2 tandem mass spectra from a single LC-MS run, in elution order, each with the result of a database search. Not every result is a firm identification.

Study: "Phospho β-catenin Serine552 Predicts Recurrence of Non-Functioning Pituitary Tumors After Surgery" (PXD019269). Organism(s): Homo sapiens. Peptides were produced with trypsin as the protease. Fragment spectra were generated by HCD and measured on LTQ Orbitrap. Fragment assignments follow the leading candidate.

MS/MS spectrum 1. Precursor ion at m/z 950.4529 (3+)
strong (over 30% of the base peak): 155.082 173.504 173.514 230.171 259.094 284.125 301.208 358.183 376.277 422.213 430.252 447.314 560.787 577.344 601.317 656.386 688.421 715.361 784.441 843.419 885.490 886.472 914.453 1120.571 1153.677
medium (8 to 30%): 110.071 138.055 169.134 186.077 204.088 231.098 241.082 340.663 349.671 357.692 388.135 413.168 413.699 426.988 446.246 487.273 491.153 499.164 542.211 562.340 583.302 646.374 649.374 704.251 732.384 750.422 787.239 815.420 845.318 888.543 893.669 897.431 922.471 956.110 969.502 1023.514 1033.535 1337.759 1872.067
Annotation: 376.277 = y1 +K(tmt); 447.314 = y2 +A; 562.340 = y3 +D; 649.374 = y4 +S; 750.422 = y5 +T; 1023.514 = y8 +GSE; 1120.571 = y9 +P; 560.787 = y9++; 446.246 = b2 +(tmt)-ES; 656.386 = b4 +PL; 784.441 = b5 +Q; 885.490 = b6 +T; 284.125 = internal EPG; 413.168 = internal EEPG; 230.171 = whole tag
Call: (tmt)-ESPLQTPTEDGSEEPGSETSDAK(tmt) 99%
Elemental formula: C112[13C]8H191N27[15N]2O50
Order taken from the database: E1-S2, P3-L4, P7-E14, G16-E18

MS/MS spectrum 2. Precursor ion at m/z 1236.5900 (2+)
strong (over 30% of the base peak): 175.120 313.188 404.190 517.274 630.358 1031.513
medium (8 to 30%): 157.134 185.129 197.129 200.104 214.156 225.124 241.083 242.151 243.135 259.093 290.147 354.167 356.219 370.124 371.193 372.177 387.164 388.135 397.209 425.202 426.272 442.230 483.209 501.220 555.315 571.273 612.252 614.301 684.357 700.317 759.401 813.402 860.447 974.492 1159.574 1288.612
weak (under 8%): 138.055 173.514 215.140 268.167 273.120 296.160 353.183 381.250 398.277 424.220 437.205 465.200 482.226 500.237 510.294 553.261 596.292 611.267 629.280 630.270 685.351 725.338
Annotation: no ion series assigned
Call: unassigned